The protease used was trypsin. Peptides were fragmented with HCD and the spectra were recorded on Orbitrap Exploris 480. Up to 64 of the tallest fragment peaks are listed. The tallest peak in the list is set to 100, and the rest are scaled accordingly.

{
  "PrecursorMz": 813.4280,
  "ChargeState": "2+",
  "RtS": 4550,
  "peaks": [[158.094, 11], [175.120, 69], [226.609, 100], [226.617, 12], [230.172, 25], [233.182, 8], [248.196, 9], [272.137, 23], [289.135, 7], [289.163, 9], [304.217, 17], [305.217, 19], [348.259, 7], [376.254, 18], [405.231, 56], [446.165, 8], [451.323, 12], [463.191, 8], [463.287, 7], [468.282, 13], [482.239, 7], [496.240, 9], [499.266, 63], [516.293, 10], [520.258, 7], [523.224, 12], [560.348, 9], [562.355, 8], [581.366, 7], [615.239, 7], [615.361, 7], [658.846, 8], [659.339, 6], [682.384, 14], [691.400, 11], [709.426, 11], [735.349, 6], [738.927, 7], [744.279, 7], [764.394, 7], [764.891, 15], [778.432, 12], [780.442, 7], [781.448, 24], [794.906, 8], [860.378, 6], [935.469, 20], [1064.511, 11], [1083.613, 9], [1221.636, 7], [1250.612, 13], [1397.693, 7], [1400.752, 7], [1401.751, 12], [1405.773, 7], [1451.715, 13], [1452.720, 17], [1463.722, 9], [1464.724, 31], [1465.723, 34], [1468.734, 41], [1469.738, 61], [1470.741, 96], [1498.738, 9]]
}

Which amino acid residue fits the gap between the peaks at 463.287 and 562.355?
For a gap of 99.068, the match is valine (V), with residue mass 99.068.

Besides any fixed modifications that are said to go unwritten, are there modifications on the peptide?
Yes; a TMTpro tag on the N-terminus.

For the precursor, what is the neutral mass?
Taking the proton mass 1.00728 off the m/z and then multiplying by 2 gives 1624.841 Da.

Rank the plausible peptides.
(tmtpro)-ASVESLSQDVMR - strong

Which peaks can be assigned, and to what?
y_1-NH3 at 158.094 | y_1 at 175.120 | y_2-NH3 at 289.135 | whole tag at 305.217 | a_1 at 348.259 | b_1 at 376.254 | y_3 at 405.231 | b_2 at 463.287 | y_4 at 520.258 | b_3 at 562.355 | b_4 at 691.400 | y_6 at 735.349 | b_5 at 778.432 | y_8 at 935.469 | y_9 at 1064.511 | b_9 at 1221.636 | y_11 at 1250.612